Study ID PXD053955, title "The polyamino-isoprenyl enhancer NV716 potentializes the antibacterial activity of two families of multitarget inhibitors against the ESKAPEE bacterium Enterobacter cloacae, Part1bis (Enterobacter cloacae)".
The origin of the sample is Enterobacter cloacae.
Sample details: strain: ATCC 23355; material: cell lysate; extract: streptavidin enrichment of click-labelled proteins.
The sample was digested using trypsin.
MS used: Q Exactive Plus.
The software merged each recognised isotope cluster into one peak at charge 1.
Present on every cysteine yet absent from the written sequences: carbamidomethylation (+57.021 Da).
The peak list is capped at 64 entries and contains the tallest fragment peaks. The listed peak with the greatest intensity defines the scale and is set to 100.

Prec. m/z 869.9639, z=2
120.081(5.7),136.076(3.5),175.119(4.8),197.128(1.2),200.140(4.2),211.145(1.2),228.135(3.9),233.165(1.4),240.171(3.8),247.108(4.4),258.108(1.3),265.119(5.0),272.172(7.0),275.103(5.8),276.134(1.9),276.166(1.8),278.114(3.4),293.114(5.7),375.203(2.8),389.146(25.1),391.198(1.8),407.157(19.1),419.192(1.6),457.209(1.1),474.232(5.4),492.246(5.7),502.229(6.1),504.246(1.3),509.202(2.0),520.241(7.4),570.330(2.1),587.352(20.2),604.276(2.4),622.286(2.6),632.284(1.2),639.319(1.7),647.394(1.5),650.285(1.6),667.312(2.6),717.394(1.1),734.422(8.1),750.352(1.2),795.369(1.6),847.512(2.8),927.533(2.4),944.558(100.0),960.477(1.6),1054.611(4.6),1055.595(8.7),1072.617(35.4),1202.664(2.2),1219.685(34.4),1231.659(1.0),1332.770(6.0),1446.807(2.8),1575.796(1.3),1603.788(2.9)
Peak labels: 175.119 y(1)+ +R | 276.166 y(2)+ +T | 587.352 y(5)+ +PTI | 734.422 y(6)+ +F | 847.512 y(7)+ +L | 944.558 y(8)+ +P | 1072.617 y(9)+ +Q | 1219.685 y(10)+ +F | 1332.770 y(11)+ +L | 1446.807 y(12)+ +N | 293.114 b(2)+ +EY | 407.157 b(3)+ +N | 520.241 b(4)+ +L | 667.312 b(5)+ +F | 795.369 b(6)+ +Q | 570.330 y(5)-NH3+ | 717.394 y(6)-NH3+ | 927.533 y(8)-NH3+ | 1054.611 y(9)-H2O+ | 1055.595 y(9)-NH3+ | 1202.664 y(10)-NH3+ | 275.103 b(2)-H2O+ | 389.146 b(3)-H2O+ | 502.229 b(4)-H2O+ | 650.285 b(5)-NH3+ | 265.119 a(2)+ | 492.246 a(4)+ | 639.319 a(5)+ | 200.140 internal NL-CO | 211.145 internal PL | 228.135 internal NL | 276.134 internal FQ | 278.114 internal YN | 375.203 internal NLF | 391.198 internal YNL | 120.081 Imm-F | 136.076 Imm-Y
Best hit: EYNLFQPLFPTITR
Estimated confidence: 99%
Alternatives: -
Chemical formula: C83H123N19O22; Mass error: +2.4 ppm; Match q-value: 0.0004; From protein: Poly(A) polymerase I (pcnB, A0A4Q2EAC4); Protein positions: 277-290; Taxon: Enterobacter cloacae